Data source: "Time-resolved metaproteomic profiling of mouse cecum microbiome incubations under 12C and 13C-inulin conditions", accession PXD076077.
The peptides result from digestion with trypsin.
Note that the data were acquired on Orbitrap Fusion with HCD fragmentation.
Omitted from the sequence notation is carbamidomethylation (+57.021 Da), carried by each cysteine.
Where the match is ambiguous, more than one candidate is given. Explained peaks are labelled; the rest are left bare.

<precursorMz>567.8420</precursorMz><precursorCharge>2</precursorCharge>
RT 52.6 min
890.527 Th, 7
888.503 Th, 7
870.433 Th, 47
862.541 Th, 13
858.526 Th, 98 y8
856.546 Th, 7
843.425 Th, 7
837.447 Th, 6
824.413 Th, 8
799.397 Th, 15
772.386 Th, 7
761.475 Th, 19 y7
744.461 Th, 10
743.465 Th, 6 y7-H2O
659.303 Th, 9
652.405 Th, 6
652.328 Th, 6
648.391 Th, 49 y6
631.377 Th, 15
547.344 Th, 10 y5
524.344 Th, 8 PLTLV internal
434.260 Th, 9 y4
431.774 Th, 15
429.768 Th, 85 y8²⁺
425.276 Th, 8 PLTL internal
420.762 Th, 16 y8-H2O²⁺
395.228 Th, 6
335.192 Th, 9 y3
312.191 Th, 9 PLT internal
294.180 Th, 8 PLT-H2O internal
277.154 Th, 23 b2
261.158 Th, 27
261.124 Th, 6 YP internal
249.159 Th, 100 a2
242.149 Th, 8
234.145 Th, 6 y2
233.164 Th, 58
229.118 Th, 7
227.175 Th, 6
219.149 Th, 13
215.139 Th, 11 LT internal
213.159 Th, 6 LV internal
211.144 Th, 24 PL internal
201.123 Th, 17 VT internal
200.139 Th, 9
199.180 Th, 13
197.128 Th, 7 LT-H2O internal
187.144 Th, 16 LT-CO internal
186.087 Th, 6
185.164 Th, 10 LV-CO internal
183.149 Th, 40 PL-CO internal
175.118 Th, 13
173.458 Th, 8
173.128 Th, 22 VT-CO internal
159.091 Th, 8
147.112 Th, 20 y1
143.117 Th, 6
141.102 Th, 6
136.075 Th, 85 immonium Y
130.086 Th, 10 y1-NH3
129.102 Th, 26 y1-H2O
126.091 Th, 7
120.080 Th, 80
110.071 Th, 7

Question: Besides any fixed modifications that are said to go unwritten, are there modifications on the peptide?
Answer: No modification to report.

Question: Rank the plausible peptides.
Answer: LYPLTLVTSK
P(correct): 0.99
Other possibilities: -

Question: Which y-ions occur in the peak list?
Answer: y1, y2, y3, y4, y5, y6, y7 and y8.

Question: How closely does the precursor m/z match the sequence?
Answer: By calculation the m/z is 567.8421, which means an error of -0.1 ppm.

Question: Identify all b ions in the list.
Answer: b2.